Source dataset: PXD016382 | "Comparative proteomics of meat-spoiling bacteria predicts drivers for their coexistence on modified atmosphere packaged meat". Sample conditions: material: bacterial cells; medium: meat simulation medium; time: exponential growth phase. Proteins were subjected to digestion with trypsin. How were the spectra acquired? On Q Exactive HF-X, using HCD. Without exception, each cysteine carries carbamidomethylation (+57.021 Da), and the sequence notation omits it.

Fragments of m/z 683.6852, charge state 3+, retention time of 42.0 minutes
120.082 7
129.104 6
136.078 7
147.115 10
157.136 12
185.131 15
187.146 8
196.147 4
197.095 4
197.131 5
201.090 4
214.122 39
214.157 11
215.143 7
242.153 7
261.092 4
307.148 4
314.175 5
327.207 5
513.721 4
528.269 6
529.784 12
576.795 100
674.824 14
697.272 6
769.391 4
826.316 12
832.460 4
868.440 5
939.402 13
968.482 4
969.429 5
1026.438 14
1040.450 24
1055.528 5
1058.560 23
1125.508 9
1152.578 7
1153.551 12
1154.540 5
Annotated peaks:
y1-H2O	129.104
Y immonium	136.078
y1	147.115
a2	157.136
b2	185.131
b3	314.175
y9²⁺	529.784
y7	832.460
y15²⁺	868.440
y17²⁺	968.482
y9	1058.560
Ranked matches:
1. IAEAQDYSLPESEAELRK	fairly high, 90%
Modified residues: none
Precursor mass error: +13.4 ppm
Intensity explained: 23%
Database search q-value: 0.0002
Source protein: Adenosine deaminase (add, A0AAW9JYD5)
Position in protein: 31-48
Neutral mass: 2048.034 Da
Stretches of unproven order: A4-L9, P10-E11, S12-R17
Probable second peptide in the scan: VNITLECTECK, charge 2, m/z 683.83; its peaks: b2 214.122, y2 307.148, b3 327.207, y5 697.272, y6 826.316, y7 939.402, y8 1040.450